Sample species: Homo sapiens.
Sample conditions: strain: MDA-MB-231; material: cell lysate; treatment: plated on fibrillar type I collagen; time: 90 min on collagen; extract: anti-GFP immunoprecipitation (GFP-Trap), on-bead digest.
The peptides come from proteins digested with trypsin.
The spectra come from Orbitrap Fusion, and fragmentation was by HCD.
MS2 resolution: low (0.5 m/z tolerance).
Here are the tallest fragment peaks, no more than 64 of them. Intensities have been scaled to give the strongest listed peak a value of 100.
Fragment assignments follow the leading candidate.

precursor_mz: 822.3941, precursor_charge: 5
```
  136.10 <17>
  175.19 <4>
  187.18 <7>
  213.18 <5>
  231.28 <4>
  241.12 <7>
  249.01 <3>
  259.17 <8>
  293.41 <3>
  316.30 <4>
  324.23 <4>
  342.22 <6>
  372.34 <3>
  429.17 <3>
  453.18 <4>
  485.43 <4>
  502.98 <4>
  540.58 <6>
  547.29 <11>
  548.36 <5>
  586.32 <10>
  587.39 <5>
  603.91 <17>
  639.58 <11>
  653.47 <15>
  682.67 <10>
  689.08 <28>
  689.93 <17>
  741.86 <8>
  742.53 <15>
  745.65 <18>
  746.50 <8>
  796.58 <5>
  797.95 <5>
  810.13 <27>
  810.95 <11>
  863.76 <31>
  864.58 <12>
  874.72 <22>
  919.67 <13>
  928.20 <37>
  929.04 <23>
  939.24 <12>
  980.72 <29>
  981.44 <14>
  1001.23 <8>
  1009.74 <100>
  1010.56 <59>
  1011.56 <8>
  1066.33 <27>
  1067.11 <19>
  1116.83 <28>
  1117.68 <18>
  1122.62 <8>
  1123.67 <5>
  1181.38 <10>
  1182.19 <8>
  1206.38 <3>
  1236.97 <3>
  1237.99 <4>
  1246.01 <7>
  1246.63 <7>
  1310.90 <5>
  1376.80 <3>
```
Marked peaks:
Y immonium 136.10
y1 175.19
y3-NH3 316.30
b4-H2O 485.43
y5 547.29
y5 isotope 548.36
b11++ 603.91
b12++ 653.47
b13++ 689.08
y13++ 741.86
b14++ 745.65
b15++ 810.13
y15++ 863.76
b16++ 874.72
y16++ 928.20
b17++ 939.24
b18-H2O++ 980.72
y17++ 1009.74
y18++ 1066.33
y19++ 1116.83
y10 1122.62
y10 isotope 1123.67
y20++ 1181.38
b11 1206.38
b13 1376.80
Hits:
1. ARFKVGESSEDVALEEETIYENEGFRPYAEDTLSAR - 0.90
Modifications: none; Formula: C178H271N47O65; Calculated monoisotopic mass: 4106.9345 Da; Error: -0.1 ppm; Share of listed intensity explained: 56%; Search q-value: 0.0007; Measured neutral mass: 4106.934 Da; Residues whose order the peaks leave open: A1-D11, N22-E23, G24-R26, P27-D31, T32-A35